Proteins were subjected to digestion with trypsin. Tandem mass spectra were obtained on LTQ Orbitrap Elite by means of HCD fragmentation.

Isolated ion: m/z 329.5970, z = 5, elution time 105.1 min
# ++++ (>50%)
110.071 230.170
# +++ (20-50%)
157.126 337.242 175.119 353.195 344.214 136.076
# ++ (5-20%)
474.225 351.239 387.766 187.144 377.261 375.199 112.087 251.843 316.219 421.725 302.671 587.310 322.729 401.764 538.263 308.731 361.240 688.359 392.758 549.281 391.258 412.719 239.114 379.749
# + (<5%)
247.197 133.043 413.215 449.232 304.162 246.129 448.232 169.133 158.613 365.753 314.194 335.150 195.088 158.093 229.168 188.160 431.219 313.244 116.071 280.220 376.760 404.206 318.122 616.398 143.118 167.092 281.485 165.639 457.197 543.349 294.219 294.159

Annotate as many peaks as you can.
y1 175.12; y3++ 246.13; y4++ 302.67; y5++ 353.20; y6++ 421.73; y6+++ 281.49; b1 344.21; b2++ 351.24; b3++ 401.76; y1-NH3 158.09; y2-NH3 314.19; y3-NH3 474.23; y4-NH3 587.31; y4-NH3++ 294.16; y5-NH3 688.36; y6-H2O++ 412.72; y6-NH3++ 413.22; b3-H2O++ 392.76; a1 316.22; TH internal 239.11; immonium H 110.07; immonium R-NH3 112.09; immonium C(cam) 133.04; intact tag 230.17

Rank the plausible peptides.
[+229.1629]-NK[+229.1629]THTLC[+57.0215]RR (firm)

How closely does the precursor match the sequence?
m/z (calc) = 329.5964; error = +1.9 ppm.

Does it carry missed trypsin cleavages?
The sequence shows 2: after K2 and R8.

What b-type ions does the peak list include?
b1, b2 and b3.